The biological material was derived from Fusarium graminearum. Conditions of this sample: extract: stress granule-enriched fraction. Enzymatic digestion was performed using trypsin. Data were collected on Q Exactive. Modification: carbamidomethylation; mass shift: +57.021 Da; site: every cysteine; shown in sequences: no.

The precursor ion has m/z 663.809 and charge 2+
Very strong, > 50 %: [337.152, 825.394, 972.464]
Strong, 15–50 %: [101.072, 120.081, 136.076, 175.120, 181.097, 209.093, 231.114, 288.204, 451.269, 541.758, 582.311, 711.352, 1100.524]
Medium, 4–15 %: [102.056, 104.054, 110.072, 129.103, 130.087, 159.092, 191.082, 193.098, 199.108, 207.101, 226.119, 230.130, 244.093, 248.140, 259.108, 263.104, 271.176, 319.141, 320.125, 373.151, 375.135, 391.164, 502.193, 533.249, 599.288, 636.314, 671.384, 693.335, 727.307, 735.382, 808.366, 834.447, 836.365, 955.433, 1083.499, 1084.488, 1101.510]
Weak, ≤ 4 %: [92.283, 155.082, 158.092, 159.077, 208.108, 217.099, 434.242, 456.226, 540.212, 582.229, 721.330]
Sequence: EPQFNEMYLR (very high, 99%)
Modifications: none; Elemental formula: C59H87N15O18S; Theoretical neutral mass: 1325.6074 Da; Share of listed intensity explained: 74%; Backbone bonds with an ion: 9 of 9; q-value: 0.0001; Neutral mass: 1325.603 Da; Residues whose order the peaks leave open: none
Interpreted peaks: 175.120 (y1), 288.204 (y2), 451.269 (y3), 582.311 (y4), 711.352 (y5), 825.394 (y6), 972.464 (y7), 1100.524 (y8), 599.288 (y9^2), 158.092 (y1-NH3), 271.176 (y2-NH3), 434.242 (y3-NH3), 808.366 (y6-NH3), 955.433 (y7-NH3), 1083.499 (y8-NH3), 541.758 (y8-H2O^2), 209.093 (b2-H2O), 337.152 (b3-H2O), 727.307 (b6-H2O), 102.056 (a1), 199.108 (a2), 226.119 (internal PQ), 244.093 (internal NE), 373.151 (internal FNE-H2O), 375.135 (internal NEM), 391.164 (internal FNE), 101.072 (immonium Q), 104.054 (immonium M), 120.081 (immonium F), 136.076 (immonium Y)